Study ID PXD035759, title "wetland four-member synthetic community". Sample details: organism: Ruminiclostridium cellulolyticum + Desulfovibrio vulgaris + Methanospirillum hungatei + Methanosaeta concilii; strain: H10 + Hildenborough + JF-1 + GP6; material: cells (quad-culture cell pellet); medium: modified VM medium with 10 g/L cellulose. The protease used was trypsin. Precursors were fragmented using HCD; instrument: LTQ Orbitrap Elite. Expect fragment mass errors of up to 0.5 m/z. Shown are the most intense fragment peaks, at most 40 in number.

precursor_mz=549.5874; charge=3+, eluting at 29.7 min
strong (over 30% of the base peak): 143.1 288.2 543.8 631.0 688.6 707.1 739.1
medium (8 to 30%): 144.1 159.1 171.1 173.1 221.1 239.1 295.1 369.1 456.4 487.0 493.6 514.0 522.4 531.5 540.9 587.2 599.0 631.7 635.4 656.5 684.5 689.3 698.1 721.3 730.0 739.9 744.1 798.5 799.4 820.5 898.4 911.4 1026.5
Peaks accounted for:
  635.4 y4
  798.5 y5
  911.4 y6
  1026.5 y7
  514.0 y7²⁺
  587.2 y8²⁺
  631.0 y9²⁺
  688.6 y10²⁺
  739.1 y11²⁺
  171.1 b2
  730.0 y11-H2O²⁺
  143.1 a2
  369.1 b7²⁺ or b4-H2O
  456.4 y6²⁺ or b5-H2O
  543.8 prec-H2O³⁺
  799.4 y5 M+1
Suggested sequence: GLTDSM[+15.9949]DLYNW[+31.9898]RK 0.85
Modifications: oxidation on M6 and dioxidation on W11
Chemical formula: C70H107N19O25S
Calculated monoisotopic mass: 1645.7406 Da
Precursor mass error: -0.2 ppm
Explained intensity: 54%
Protein: Phage tail region protein (Ccel_1502, B8I228)
Protein's organism: Ruminiclostridium cellulolyticum
Order not fixed by the main ion series: G1-L2, N10-K13